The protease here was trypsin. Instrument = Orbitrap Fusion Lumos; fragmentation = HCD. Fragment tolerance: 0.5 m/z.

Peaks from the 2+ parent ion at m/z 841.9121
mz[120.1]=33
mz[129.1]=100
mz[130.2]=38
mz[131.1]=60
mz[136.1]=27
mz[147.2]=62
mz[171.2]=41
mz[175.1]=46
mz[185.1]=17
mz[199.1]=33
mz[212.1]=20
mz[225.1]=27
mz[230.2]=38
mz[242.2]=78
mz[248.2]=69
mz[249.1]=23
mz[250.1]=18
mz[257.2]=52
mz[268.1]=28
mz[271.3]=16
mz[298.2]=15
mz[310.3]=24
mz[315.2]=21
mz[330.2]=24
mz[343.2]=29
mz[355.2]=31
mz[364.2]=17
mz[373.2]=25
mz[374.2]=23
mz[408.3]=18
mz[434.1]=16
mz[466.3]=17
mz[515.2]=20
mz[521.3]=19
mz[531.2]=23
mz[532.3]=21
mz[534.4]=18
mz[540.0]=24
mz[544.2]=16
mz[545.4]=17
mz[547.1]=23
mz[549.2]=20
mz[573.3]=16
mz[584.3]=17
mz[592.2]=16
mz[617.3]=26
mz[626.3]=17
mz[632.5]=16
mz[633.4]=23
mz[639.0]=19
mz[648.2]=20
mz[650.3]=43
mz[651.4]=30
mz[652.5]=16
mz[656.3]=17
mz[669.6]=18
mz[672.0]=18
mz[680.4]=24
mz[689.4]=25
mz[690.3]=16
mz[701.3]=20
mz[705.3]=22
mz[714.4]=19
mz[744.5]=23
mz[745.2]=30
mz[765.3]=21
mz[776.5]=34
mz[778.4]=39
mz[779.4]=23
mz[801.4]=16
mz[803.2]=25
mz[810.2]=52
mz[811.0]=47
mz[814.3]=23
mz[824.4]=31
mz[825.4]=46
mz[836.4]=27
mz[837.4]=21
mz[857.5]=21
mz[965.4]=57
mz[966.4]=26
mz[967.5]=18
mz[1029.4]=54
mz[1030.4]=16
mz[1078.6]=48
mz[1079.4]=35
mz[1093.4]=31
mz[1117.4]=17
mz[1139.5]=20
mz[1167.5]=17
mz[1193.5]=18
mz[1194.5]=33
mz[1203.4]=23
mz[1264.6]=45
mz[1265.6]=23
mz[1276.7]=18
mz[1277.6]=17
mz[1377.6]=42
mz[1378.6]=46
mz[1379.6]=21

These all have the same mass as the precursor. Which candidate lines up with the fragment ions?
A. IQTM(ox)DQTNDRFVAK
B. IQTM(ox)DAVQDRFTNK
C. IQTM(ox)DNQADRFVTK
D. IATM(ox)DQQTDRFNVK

C fits best.

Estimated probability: 0.99
Ions assigned: [(120.1, "immonium F"), (129.1, "y1-H2O"), (147.2, "y1"), (225.1, "b2-NH3"), (242.2, "b2"), (248.2, "y2"), (315.2, "a3"), (330.2, "y3-NH3"), (343.2, "b3"), (540.0, "y9(2+)"), (633.4, "y5-NH3"), (650.3, "y5"), (701.3, "b6-H2O"), (836.4, "y7"), (1078.6, "y9"), (1079.4, "y9 13C"), (1193.5, "y10")]